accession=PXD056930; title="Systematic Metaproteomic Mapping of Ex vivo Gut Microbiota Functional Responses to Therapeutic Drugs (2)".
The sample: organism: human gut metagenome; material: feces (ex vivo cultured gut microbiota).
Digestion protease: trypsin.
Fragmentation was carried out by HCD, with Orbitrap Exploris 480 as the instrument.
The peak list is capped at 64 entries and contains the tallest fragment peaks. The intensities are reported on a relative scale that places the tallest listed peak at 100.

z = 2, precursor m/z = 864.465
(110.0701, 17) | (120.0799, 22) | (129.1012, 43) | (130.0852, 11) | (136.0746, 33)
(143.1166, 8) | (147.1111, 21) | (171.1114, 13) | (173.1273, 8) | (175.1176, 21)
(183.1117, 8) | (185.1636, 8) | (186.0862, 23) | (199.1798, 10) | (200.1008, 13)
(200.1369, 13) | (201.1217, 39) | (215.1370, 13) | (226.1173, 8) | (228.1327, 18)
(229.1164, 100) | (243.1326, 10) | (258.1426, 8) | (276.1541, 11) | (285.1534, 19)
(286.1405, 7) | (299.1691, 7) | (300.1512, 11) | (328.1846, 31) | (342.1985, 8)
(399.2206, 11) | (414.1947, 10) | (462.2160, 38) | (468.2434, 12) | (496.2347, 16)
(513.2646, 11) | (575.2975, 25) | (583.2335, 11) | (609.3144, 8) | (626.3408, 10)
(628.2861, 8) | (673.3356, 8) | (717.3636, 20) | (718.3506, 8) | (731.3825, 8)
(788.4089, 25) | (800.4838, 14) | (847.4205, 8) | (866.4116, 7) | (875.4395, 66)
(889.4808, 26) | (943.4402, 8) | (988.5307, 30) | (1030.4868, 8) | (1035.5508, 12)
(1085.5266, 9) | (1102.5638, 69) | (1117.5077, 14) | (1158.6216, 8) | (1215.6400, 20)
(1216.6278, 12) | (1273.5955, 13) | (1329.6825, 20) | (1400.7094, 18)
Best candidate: VEVANINISGGVIGEEK (very strong, 99%)
Elemental formula: C74H126N20O27 | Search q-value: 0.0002 | Residues whose order the peaks leave open: V1-E2, G11-V12, G14-E15
Annotation: y1-H2O = 129.1012 | y1-NH3 = 130.0852 | int(VA-CO) = 143.1166 | y1 = 147.1111 | int(VA) = 171.1114 | int(AN) = 186.0862 | int(NI-CO) = 200.1369 | a2 = 201.1217 | int(NI) = 228.1327 | b2 = 229.1164 | y2-H2O = 258.1426 | y2 = 276.1541 | int(VAN) = 285.1534 | int(ANI) = 299.1691 | int(EVA) = 300.1512 | b3 = 328.1846 | b4 = 399.2206 | int(EVAN) = 414.1947 | y4 = 462.2160 | b5-NH3 = 496.2347 | b5 = 513.2646 | y5 = 575.2975 | b6-NH3 = 609.3144 | b6 = 626.3408 | y7 = 731.3825 | y8 = 788.4089 | y9 = 875.4395 | y10 = 988.5307 | y11-NH3 = 1085.5266 | y11 = 1102.5638 | y12 = 1215.6400 | y13 = 1329.6825 | y14 = 1400.7094